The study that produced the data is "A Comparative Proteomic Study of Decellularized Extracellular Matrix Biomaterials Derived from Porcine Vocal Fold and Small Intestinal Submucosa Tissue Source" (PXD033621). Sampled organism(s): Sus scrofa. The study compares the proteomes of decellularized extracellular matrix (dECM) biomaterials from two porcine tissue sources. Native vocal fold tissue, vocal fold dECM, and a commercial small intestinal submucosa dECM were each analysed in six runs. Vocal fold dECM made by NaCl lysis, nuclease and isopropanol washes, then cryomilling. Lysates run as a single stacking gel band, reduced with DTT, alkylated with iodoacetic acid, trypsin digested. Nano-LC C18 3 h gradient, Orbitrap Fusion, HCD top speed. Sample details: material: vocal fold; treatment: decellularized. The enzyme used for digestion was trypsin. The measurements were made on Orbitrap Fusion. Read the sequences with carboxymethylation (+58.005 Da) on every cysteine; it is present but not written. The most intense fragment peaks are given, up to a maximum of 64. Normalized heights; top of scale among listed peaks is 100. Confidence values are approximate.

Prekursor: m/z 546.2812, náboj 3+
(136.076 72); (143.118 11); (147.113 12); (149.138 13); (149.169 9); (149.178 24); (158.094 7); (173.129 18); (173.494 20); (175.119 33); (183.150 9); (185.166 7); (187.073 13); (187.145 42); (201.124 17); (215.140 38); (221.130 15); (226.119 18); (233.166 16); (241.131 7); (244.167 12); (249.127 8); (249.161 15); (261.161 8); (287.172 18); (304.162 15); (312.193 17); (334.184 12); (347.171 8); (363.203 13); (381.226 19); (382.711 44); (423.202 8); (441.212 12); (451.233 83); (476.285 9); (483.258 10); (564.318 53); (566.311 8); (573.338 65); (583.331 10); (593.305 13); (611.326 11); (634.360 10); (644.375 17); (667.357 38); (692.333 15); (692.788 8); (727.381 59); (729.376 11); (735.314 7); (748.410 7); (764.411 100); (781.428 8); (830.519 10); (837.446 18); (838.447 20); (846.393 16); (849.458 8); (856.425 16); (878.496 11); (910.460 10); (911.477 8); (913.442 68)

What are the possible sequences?
LSGPQAGLGEYLFER (prob. 0.99)

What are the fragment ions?
y1 = 175.119, y2 = 304.162, y3 = 451.233, y3^2+ = 226.119, y4 = 564.318, y5 = 727.381, y6 = 856.425, y7 = 913.442, b2 = 201.124, b5 = 483.258, b7 = 611.326, b9 = 781.428, b10 = 910.460, y1-NH3 = 158.094, b7-H2O = 593.305, a2 = 173.129, Y immonium = 136.076

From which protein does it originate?
Ferritin light chain (FTL, P19133), residues 58 to 72; number of other genes with the same peptide: 3.

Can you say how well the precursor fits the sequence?
The deviation from the calculated m/z of 546.2825 is -2.4 ppm.

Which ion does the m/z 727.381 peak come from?
mz=727.381; ion=y5; description=the last 5 residues (YLFER), charge 1+